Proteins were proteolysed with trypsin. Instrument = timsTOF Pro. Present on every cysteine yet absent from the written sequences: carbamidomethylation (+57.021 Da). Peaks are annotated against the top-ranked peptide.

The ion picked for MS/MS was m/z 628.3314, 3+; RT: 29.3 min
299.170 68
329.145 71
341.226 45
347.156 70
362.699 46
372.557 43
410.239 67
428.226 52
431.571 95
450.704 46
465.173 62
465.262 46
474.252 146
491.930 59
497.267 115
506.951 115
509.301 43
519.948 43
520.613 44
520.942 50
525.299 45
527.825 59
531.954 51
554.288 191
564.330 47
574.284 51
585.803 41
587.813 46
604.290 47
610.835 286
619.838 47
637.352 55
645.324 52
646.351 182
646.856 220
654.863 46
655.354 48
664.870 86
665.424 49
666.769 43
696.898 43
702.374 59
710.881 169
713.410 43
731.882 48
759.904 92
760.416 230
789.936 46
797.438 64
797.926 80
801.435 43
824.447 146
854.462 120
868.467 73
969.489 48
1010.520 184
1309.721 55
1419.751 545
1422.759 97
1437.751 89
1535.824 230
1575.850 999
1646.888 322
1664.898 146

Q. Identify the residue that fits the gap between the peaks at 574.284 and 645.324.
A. Difference 71.040, in line with alanine (A) (residue mass 71.037).

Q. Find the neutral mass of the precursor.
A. 1881.972 Da, calculated as (m/z − 1.00728) × 3.

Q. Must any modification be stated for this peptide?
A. No modification to report.

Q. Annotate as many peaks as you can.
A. 347.156 y(4), 574.284 y(6), 645.324 y(7), 341.226 b(3), 854.462 b(8), 619.838 b(12)++, 1309.721 b(13), 655.354 b(13)++, 1437.751 b(14), 797.438 b(16)++, 1664.898 b(17), 868.467 b(18)++, 329.145 y(4)-H2O, 1010.520 b(10)-H2O, 554.288 b(11)-H2O++, 610.835 b(12)-H2O++, 646.351 b(13)-H2O++, 646.856 b(13)-NH3++, 1419.751 b(14)-H2O, 710.881 b(14)-NH3++, 759.904 b(15)-H2O++, 760.416 b(15)-NH3++, 1575.850 b(16)-H2O, 1646.888 b(17)-H2O, 824.447 b(17)-NH3++, 299.170 internal AQV, 410.239 internal PIAQ

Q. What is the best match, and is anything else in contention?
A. IARPDLTSSSPIAQVGAAE
Estimated probability: 99%

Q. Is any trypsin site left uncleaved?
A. The peptide contains none.

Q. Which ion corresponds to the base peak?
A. It is b(16)-H2O at m/z 1575.850: the first 16 residues (IARPDLTSSSPIAQVG), charge 1+ after loss of water.

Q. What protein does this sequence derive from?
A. TonB-dependent receptor (CCNA_02910, A0A0H3CBS1), residues 48 to 66.